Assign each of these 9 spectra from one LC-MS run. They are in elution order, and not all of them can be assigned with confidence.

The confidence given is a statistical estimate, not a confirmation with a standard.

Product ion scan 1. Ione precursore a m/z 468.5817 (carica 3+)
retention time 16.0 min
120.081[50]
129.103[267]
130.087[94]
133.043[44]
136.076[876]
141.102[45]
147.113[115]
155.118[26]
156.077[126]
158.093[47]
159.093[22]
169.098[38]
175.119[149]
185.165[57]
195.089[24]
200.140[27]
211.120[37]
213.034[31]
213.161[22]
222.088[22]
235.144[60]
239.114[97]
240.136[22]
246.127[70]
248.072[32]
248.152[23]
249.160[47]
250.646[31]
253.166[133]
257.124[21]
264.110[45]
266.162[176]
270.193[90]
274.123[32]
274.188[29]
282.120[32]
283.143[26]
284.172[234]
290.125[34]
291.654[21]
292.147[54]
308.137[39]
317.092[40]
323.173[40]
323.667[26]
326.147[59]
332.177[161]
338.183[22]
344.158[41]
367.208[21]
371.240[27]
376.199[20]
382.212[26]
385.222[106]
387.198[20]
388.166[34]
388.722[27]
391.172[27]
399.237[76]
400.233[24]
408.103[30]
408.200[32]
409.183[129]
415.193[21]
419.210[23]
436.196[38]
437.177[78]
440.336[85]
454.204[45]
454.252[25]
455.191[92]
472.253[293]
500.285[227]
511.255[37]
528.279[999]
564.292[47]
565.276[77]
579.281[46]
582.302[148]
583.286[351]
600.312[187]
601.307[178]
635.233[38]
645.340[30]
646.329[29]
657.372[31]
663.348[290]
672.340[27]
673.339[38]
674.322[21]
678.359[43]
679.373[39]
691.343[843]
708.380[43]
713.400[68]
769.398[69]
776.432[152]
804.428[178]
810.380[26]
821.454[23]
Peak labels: y1+ +K (147.11), y2+ +H (284.17), y3+ +T (385.22), y4+ +S (472.25), y5+ +Q (600.31), y6+ +L (713.40), b2+ +IR (270.19), b3+ +E (399.24), b4+ +E (528.28), b5+ +Y (691.34), b6+ +L (804.43), y1-H2O+ (129.10), y1-NH3+ (130.09), y2-H2O+ (266.16), y3-H2O+ (367.21), y5-H2O+ (582.30), y5-NH3+ (583.29), y5-H2O++ (291.65), y5-NH3++ (292.15), b2-NH3+ (253.17), b3-NH3+ (382.21), b4-NH3+ (511.26), b5-H2O+ (673.34), b5-NH3+ (674.32), a3+ (371.24), a4+ (500.29), a5+ (663.35), a6+ (776.43), int. TH-CO (211.12), int. TH (239.11), int. STH-H2O (308.14), int. STH (326.15), int. REE (415.19), int. QSTH (454.20), Y immonium (136.08)
Putative peptide: IREEYLQSTHK
Certainty: 99%
Chemical formula: C61H98N18O20
Intensity explained: 68%
Precursor neutral mass: 1402.723 Da

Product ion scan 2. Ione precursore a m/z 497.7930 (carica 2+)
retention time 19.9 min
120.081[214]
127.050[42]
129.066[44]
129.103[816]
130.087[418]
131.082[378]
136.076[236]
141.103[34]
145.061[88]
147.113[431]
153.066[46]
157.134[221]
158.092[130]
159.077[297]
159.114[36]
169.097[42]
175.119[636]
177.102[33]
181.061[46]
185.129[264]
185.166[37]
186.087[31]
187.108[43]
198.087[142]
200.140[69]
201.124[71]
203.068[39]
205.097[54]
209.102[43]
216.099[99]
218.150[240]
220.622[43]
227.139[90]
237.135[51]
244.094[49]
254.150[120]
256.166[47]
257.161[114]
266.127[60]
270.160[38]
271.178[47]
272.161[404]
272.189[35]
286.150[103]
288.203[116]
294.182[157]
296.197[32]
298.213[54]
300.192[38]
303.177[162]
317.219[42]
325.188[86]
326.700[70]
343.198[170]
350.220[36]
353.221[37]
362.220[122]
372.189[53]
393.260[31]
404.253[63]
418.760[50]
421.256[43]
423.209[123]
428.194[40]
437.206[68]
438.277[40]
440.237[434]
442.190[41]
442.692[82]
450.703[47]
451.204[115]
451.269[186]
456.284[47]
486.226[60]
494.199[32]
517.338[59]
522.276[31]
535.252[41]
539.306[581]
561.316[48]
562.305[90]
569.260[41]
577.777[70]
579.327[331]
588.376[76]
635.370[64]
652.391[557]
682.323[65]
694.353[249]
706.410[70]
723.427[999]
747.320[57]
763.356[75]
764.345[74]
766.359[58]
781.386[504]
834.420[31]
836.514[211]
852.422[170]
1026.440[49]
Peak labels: y1+ +R (175.12), y2+ +Q (303.18), y3+ +H (440.24), y4+ +V (539.31), y4++ (270.16), y5+ +L (652.39), y5++ (326.70), y6+ +A (723.43), y6++ (362.22), y7+ +I (836.51), y7++ (418.76), b2+ +SA (159.08), b3+ +I (272.16), b4+ +A (343.20), b5+ +L (456.28), y1-NH3+ (158.09), y2-NH3+ (286.15), y3-NH3+ (423.21), y4-NH3+ (522.28), y5-NH3+ (635.37), b3-H2O+ (254.15), b4-H2O+ (325.19), b5-H2O+ (438.28), a2+ (131.08), int. AI-CO (157.13), int. AI (185.13), int. VH (237.14), int. AIA (256.17), int. HQ (266.13), int. IAL (298.21), int. LVH (350.22), int. ALVH (421.26)
Putative peptide: SAIALVHQR
Certainty: 99%
Chemical formula: C43H75N15O12
Intensity explained: 48%
Precursor neutral mass: 993.571 Da

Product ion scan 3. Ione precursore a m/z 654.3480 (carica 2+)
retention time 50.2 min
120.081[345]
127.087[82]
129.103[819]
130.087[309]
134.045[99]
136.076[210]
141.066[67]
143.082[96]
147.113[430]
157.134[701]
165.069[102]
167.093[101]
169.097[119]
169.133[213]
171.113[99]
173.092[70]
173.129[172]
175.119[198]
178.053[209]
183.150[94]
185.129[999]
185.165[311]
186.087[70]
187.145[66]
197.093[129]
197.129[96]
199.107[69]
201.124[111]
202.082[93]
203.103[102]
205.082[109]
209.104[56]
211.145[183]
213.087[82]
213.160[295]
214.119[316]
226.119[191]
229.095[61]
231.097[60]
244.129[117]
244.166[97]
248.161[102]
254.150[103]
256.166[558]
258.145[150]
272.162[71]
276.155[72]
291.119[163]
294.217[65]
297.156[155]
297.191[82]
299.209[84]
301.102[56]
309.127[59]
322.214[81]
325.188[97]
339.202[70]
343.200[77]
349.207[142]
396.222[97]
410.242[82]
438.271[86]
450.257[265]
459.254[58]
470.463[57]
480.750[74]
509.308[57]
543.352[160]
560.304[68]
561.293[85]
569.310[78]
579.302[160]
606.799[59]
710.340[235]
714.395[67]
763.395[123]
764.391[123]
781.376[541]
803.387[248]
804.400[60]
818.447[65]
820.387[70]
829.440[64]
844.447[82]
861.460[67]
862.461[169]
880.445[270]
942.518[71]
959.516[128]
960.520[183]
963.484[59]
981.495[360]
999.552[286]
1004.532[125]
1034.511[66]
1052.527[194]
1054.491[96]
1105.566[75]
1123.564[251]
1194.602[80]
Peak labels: y1+ +K (147.11), y2+ +T (248.16), y3+ +T (349.21), y4+ +T (450.26), y5+ +E (579.30), y6+ +M (710.34), y7+ +A (781.38), y8+ +V (880.45), y9+ +T (981.50), y10+ +A (1052.53), y11+ +A (1123.56), y12+ +A (1194.60), b2+ +LA (185.13), b3+ +A (256.17), y1-H2O+ (129.10), y1-NH3+ (130.09), y5-H2O+ (561.29), y9-H2O+ (963.48), y10-H2O+ (1034.51), y11-H2O+ (1105.57), b5-H2O+ (410.24), b6-H2O+ (509.31), a2+ (157.13), int. AAA (214.12), int. AAT-H2O (226.12), int. AAT (244.13), int. ATV-H2O (254.15), int. ATV (272.16), int. AATV (343.20)
Putative peptide: LAAATVAMETTTK
Certainty: 99%
Chemical formula: C55H98N14O20S
Intensity explained: 49%
Precursor neutral mass: 1306.681 Da

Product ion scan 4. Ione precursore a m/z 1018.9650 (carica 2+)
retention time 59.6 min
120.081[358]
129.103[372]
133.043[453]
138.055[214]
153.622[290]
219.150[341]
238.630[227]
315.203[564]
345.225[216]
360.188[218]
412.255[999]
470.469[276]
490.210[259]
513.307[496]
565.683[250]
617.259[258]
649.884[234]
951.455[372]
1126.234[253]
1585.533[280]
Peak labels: y3+ +PAK (315.20), y4+ +P (412.26), y5+ +T (513.31), y9+ (951.46), y1-H2O+ (129.10), b4-H2O+ (490.21), a2+ (219.15), F immonium (120.08), C(cam) immonium (133.04)
Putative peptide: FVC(cam)TVC(cam)GYVHEGDTPPAK
Certainty: 60%
Precursor neutral mass: 2035.915 Da

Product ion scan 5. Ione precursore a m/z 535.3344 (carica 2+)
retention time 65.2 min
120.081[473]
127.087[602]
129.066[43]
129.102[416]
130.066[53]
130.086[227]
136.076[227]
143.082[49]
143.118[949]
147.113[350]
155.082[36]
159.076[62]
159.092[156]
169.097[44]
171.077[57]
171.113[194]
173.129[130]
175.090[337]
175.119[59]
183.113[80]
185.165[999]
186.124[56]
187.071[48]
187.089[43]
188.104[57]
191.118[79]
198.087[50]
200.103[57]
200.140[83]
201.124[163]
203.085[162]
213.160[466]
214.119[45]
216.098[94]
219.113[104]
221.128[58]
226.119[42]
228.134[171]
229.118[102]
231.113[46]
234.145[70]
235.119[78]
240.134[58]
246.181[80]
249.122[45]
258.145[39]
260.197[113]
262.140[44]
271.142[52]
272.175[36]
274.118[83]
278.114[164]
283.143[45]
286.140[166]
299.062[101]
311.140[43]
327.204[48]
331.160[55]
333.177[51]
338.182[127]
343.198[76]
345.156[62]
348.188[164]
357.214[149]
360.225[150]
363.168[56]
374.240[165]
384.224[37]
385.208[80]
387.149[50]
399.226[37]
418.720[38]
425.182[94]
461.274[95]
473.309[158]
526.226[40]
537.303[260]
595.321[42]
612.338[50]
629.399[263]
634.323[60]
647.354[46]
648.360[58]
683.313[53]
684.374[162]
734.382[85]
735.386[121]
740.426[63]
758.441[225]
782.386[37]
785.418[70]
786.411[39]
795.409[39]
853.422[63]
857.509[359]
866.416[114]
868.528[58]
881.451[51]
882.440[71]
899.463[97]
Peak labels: y1+ +K (147.11), y2+ +V (246.18), y3+ +N (360.23), y4+ +L (473.31), y6+ +GV (629.40), y7+ +E (758.44), y8+ +V (857.51), b2+ +VI (213.16), y1-H2O+ (129.10), y1-NH3+ (130.09), y3-NH3+ (343.20), y7-H2O+ (740.43), a2+ (185.17), int. VEG (286.14), int. VLN (327.20), int. GVLN (384.22), int. VEGV (385.21), int. IVEG (399.23)
Putative peptide: VIVEGVLNVK
Certainty: 99%
Chemical formula: C49H88N12O14
Intensity explained: 33%
Precursor neutral mass: 1068.654 Da
Another precursor seems to contribute: AMMSWINSK, 2+, precursor 534.25. Ions: b2+ (203.09), y2+ (234.15), y3+ (348.19), y4+ (461.27), y5+ (647.35), y6+ (734.38)

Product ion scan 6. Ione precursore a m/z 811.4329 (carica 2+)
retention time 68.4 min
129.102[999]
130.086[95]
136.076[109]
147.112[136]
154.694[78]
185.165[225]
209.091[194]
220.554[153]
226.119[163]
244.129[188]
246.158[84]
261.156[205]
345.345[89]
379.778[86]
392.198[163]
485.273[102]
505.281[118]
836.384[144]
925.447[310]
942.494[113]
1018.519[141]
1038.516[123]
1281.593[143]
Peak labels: y1+ +K (147.11), y2+ +N (261.16), y3+ +M (392.20), y4+ +L (505.28), y8+ (925.45), y1-H2O+ (129.10), y1-NH3+ (130.09), y2-NH3+ (244.13), a2+ (185.17), int. LKDQ (485.27), Y immonium (136.08)
Putative peptide: VLKDQIGYEALMNK
Certainty: 99%
Chemical formula: C72H120N18O22S
Intensity explained: 64%
Precursor neutral mass: 1620.851 Da

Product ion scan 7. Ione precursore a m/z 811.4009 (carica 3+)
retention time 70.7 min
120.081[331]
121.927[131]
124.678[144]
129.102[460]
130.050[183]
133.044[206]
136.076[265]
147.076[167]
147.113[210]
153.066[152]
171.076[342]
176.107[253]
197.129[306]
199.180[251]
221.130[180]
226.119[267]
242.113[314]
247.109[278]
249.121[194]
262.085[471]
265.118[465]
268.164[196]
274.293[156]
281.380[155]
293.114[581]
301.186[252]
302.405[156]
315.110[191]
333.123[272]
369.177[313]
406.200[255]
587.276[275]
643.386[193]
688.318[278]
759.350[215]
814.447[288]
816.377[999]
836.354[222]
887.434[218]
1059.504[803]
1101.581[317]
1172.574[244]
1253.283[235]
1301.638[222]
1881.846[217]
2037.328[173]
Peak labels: y5+ (587.28), y6+ +T (688.32), y7+ +A (759.35), y8+ +G (816.38), y11+ +GSV (1059.50), y12+ +I (1172.57), y13+ +E (1301.64), b2+ +TC(cam) (262.09), b3+ +A (333.12), b3-H2O+ (315.11), C(cam) immonium (133.04)
Putative peptide: TC(cam)ATLLVDKEEIGSVGATGMHSR
Certainty: 90%
Chemical formula: C100H170N30O36S2
Intensity explained: 32%
Precursor neutral mass: 2431.181 Da

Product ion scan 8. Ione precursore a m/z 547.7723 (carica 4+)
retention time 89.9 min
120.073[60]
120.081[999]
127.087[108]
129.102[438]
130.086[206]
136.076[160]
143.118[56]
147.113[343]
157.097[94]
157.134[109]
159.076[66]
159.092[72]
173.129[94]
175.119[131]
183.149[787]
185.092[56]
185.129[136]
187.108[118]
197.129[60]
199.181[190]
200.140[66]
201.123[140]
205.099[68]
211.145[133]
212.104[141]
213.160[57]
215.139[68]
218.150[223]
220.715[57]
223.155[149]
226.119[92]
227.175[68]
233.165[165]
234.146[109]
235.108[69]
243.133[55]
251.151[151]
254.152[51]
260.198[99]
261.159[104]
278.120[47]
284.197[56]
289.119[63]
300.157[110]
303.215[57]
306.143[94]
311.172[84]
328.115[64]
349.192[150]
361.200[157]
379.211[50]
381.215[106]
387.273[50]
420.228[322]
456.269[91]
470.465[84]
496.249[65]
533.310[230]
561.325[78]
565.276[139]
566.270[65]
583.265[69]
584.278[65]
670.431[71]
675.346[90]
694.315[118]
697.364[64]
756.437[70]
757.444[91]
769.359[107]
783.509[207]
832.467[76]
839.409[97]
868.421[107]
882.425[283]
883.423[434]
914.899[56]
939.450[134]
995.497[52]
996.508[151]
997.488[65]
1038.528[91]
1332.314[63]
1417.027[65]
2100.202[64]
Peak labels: y1+ +K (147.11), y2+ +A (218.15), y3+ +M (349.19), y4+ +A (420.23), y5+ +I (533.31), b2+ +HI (251.15), b3+ +Q (379.21), b5+ +AD (565.28), b6+ +E (694.32), y1-H2O+ (129.10), y1-NH3+ (130.09), y2-H2O+ (200.14), y2-NH3+ (201.12), y12-NH3++ (675.35), b3-H2O+ (361.20), a2+ (223.16), F immonium (120.08)
Putative peptide: HIQADEAGNKDFSELIAMAK
Certainty: 90%
Chemical formula: C94H150N26O32S
Intensity explained: 35%
Precursor neutral mass: 2187.060 Da

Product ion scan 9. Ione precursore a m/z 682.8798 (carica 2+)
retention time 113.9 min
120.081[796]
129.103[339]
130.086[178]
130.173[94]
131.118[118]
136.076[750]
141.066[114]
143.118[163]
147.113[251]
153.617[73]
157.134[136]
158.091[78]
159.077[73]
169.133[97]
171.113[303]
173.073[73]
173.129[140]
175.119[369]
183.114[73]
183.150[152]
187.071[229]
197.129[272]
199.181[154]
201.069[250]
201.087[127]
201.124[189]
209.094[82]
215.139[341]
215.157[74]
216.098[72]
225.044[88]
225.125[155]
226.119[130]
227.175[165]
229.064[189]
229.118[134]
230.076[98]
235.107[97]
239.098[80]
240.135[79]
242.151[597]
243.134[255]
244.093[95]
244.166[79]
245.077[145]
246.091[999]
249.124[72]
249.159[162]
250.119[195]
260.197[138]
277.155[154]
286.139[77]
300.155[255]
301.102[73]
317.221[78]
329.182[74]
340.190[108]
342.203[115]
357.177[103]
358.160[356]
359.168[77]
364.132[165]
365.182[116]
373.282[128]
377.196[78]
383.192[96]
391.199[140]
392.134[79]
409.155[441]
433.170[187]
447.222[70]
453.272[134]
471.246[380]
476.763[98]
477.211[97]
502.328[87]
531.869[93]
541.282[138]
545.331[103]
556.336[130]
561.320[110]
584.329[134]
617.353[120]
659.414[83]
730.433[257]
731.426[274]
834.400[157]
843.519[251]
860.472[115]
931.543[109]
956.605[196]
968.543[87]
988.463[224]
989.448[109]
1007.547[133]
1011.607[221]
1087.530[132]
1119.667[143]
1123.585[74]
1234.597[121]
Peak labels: y1+ +K (147.11), y2+ +I (260.20), y3+ +L (373.28), y4+ +E (502.33), y5+ +D (617.35), y6+ +I (730.43), y7+ +I (843.52), y8+ +L (956.61), y9+ +Y (1119.67), b2+ +MN (246.09), b3+ +Y (409.16), y1-H2O+ (129.10), y1-NH3+ (130.09), b2-NH3+ (229.06), int. IID (342.20), int. IDE (358.16), int. NYL (391.20), int. IIDE (471.25), Y immonium (136.08)
Putative peptide: MNYLIIDELIK
Certainty: 99%
Chemical formula: C63H105N13O18S
Intensity explained: 31%
Precursor neutral mass: 1363.745 Da

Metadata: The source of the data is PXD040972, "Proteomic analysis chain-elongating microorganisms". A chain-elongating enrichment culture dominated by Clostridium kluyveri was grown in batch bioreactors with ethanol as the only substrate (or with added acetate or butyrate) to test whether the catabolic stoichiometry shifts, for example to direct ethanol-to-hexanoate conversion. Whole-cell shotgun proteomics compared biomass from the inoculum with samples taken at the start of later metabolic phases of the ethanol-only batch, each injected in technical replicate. Protein digestion was performed with trypsin. Fragmentation: HCD; instrument: Q Exactive.